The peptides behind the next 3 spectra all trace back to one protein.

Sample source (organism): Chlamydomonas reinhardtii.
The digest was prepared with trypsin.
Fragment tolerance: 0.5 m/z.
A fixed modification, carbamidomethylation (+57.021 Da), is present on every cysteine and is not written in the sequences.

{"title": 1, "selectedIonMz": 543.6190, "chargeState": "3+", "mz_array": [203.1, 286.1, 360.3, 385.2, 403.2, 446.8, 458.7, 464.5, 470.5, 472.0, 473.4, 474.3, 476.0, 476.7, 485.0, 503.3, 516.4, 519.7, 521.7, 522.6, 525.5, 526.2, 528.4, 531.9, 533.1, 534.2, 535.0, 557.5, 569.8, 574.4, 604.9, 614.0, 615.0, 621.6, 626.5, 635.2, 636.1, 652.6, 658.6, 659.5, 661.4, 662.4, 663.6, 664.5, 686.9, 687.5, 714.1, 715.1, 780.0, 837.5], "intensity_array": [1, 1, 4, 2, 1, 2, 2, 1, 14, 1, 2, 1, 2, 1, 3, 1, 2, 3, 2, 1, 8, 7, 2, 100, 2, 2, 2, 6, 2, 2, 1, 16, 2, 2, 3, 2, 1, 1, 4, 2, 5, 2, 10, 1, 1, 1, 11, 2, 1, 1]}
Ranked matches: {"DSTVLAHIMSTLNAR": 0.99}
Fragment matches: 614.0 = y11 2+; 470.5 = y13-H2O 3+; 714.1 = y13 2+; 663.6 = y12 2+; 661.4 = y6; 360.3 = y3; 485.0 = b9 2+; 626.5 = b12-H2O 2+; 528.4 = b10 2+; 473.4 = y4; 516.4 = b5; 385.2 = b4-H2O; 662.4 = y6 isotope

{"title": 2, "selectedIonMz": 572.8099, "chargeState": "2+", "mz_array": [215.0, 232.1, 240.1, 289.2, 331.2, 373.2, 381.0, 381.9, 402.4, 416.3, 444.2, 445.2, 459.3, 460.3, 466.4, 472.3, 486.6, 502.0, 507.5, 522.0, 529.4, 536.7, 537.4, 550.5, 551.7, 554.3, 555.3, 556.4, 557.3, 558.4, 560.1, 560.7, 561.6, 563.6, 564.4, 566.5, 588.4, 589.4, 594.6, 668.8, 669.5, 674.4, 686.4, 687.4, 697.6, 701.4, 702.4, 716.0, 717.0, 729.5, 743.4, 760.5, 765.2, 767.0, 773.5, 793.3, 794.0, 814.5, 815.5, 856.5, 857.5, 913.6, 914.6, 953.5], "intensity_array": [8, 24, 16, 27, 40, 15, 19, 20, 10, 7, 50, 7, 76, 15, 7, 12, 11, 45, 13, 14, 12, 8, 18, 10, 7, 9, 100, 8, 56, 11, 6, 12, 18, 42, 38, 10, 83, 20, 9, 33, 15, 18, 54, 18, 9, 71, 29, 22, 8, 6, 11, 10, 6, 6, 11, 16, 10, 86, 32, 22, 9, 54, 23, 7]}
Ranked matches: {"ACVLLEGLNR": 0.99}
Fragment matches: 814.5 = y7; 588.4 = y5; 459.3 = y4; 701.4 = y6; 557.3 = b5; 913.6 = y8; 686.4 = b6; 444.2 = b4; 563.6 = parent-H2O 2+; 331.2 = b3; 815.5 = y7 isotope; 702.4 = y6 isotope; 289.2 = y2; 232.1 = b2; 914.6 = y8 isotope; 856.5 = b8; 589.4 = y5 isotope; 537.4 = y9 2+; 687.4 = b6 isotope; 460.3 = y4 isotope; 529.4 = a5; 743.4 = b7; 558.4 = b5 isotope; 402.4 = y3; 857.5 = b8 isotope; 445.2 = b4 isotope; 416.3 = a4; 953.5 = b9-NH3

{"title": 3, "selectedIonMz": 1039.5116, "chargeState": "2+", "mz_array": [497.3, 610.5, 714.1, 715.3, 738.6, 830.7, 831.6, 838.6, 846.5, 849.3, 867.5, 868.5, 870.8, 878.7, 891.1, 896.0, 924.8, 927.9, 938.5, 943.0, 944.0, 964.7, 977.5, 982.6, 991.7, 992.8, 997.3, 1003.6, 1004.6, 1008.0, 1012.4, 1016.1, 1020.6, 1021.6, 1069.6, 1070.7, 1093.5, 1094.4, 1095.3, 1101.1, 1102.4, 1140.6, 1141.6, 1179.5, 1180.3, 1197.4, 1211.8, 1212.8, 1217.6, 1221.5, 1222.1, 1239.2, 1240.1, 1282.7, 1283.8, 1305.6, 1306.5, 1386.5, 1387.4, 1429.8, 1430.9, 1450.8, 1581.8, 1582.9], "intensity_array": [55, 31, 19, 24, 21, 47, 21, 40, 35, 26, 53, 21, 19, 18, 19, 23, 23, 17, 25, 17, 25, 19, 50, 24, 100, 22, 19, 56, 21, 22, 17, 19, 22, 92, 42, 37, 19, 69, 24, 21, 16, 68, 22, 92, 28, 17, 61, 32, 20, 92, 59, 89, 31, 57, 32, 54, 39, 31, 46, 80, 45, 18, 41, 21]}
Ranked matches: {"SAEDFVFAAASDEKLPQPR": 0.99}
Fragment matches: 1429.8 = y13; 1140.6 = y10; 1211.8 = y11; 1282.7 = y12; 497.3 = y4; 867.5 = y7; 1430.9 = y13 isotope; 1069.6 = y9; 1581.8 = b15; 838.6 = y15 2+; 1283.8 = y12 isotope; 1212.8 = y11 isotope; 610.5 = y5; 938.5 = b9; 982.6 = y8; 1141.6 = y10 isotope; 738.6 = y6; 1582.9 = b15 isotope; 868.5 = y7 isotope

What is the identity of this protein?
Cytoplasmic tRNA 2-thiolation protein 1 (NCS6, A8JF71).

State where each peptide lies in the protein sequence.
DSTVLAHIMSTLNAR (63-77), SAEDFVFAAASDEKLPQPR (265-283), ACVLLEGLNR (299-308).

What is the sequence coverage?
Residues covered: 44; residues in the protein: 357; coverage: 12%.